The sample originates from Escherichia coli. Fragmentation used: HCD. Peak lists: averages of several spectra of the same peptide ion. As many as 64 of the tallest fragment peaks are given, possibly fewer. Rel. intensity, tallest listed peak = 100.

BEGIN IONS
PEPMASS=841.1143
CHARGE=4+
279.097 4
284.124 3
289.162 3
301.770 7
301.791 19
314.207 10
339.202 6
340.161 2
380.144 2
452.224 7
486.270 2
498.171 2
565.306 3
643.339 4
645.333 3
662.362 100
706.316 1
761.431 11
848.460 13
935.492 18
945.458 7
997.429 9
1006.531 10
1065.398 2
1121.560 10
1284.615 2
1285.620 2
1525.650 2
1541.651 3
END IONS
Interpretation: C[+57.0215]SEGSPEGFNPQLFT[+79.9663]SGTTYDASSVPLYNR - 0.20; else C[+57.0215]SEGSPEGFNPQLFTS[+79.9663]GTTYDASSVPLYNR - 0.20; else C[+57.0215]SEGSPEGFNPQLFTSGT[+79.9663]TYDASSVPLYNR - 0.15; else C[+57.0215]SEGS[+79.9663]PEGFNPQLFTSGTTYDASSVPLYNR - 0.10
Labelled peaks under the best match:
mz,ion
662.362,y5
935.492,y8
848.460,y7
761.431,y6
1121.560,y10
1006.531,y9
452.224,y3
339.202,int(PQL)
279.097,int(YD)
645.333,y5-NH3
284.124,int(PEG)
565.306,y4
289.162,y2
1285.620,y11 iso1
380.144,int(TYD)
1284.615,y11
486.270,int(PQLF)
340.161,int(NPQ)
1065.398,b10